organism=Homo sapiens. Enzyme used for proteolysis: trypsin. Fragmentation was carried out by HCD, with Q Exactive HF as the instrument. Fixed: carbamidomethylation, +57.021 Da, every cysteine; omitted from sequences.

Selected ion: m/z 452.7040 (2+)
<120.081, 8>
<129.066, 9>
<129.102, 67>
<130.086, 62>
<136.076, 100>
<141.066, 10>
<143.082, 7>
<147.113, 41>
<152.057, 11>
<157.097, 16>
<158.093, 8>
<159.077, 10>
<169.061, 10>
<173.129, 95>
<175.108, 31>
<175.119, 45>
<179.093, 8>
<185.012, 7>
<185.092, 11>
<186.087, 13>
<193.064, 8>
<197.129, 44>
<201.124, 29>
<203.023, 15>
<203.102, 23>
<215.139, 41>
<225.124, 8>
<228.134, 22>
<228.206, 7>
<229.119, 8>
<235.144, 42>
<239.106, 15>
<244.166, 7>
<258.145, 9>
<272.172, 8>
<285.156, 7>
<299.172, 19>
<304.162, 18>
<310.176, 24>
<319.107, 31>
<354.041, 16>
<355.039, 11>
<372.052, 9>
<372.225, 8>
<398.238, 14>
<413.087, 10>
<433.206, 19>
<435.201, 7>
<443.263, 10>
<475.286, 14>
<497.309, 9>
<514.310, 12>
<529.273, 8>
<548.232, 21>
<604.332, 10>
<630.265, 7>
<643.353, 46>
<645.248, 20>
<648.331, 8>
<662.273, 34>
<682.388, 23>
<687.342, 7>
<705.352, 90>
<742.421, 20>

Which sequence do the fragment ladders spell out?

The precursor's neutral mass is 903.393 Da, given m/z 452.7040 and charge 2+.

Beginning at water plus a proton (19.018), read the y ions from the C-terminus:
y1 175.119: +156.101 = R
y2 304.162: +129.043 = E
y3 433.206: +129.044 = E
y4 548.232: +115.026 = D
y5 662.273: +114.041 = N
What is left from the last y ion to MH+: 242.13 = maybe E + L/I, or K + N; order not shown

So far the sequence reads (242.13 Da)NDEER, with masses in place of the unread parts.

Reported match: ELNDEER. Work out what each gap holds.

The gap of 242.13 is EL, calculated 242.127.
Total: 903.393 Da calculated, 903.393 Da from the precursor.

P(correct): 99%
Annotated peaks: 158.093 [y1-NH3], 175.119 [y1], 215.139 [a2], 225.124 [b2-H2O], 304.162 [y2], 433.206 [y3], 548.232 [y4], 645.248 [y5-NH3], 662.273 [y5]